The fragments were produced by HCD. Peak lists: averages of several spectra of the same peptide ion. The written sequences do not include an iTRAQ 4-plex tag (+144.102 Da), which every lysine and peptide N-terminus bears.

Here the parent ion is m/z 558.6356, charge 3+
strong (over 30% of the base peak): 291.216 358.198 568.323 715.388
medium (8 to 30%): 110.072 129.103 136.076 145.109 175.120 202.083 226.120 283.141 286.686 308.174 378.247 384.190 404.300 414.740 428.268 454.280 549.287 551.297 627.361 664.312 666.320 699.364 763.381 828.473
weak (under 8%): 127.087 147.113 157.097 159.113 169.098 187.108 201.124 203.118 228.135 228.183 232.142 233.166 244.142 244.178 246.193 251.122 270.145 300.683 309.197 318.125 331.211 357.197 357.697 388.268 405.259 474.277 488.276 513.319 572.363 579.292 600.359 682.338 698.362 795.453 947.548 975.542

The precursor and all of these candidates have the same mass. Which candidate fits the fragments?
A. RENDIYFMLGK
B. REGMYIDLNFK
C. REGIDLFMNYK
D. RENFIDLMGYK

Best fit: C

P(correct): 0.99
What each peak is: 136.076 is immonium Y; 145.109 is intact tag; 244.142 is b3²⁺; 291.216 is y1; 300.683 is b4²⁺; 358.198 is b5²⁺; 414.740 is b6²⁺; 454.280 is y2; 488.276 is b7²⁺; 551.297 is y3-NH3; 568.323 is y3; 572.363 is a4; 600.359 is b4; 682.338 is y4-NH3; 698.362 is b5-NH3; 699.364 is y4; 715.388 is b5; 828.473 is b6; 947.548 is a7; 975.542 is b7